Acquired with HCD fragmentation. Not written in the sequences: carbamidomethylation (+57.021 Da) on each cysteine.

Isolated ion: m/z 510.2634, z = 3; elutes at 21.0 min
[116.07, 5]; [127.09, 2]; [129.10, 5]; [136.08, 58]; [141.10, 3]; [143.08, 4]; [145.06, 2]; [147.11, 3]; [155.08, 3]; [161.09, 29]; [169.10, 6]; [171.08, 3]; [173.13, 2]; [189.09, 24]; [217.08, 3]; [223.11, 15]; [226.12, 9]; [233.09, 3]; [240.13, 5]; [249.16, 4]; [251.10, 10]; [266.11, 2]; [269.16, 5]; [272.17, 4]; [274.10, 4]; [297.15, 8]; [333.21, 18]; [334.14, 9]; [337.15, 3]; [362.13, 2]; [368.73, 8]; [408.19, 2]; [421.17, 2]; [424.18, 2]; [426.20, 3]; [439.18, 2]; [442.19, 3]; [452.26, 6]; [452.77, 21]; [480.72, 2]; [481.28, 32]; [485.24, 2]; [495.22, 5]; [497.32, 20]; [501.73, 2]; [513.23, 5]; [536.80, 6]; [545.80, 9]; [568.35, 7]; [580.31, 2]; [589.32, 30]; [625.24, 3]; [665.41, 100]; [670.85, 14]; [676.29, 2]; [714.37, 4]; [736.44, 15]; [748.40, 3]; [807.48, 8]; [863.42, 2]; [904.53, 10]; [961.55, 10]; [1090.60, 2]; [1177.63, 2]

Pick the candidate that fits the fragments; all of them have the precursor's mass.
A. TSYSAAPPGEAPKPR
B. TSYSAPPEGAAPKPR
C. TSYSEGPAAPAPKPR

C. Counting the matched b and y ions gives 12 for A, 12 for B and 22 for C.

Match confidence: 99%
Assigned peaks: 127.09: internal GP-28, 136.08: imm Y, 141.10: internal PA-28, 143.08: internal AA, 155.08: internal GP, 161.09: a2, 169.10: internal PA, 171.08: b2-18, 189.09: b2, 217.08: internal SE, 223.11: internal SY-28, 226.12: internal GPA, 233.09: internal SY-18, 240.13: internal PAA, 249.16: y4^2+, 251.10: internal SY, 272.17: y2, 274.10: internal SEG, 297.15: internal GPAA, 333.21: y6^2+, 334.14: b3-18, 368.73: y7^2+, 421.17: b4-18, 439.18: b4, 452.77: y9^2+, 481.28: y10^2+, 497.32: y4, 536.80: y11-18^2+, 545.80: y11^2+, 568.35: y5, 580.31: y12-18^2+, 589.32: y12^2+, 625.24: b6, 665.41: y6, 670.85: y13^2+, 714.37: y14^2+, 736.44: y7, 807.48: y8, 904.53: y9, 961.55: y10, 1090.60: y11, 1177.63: y12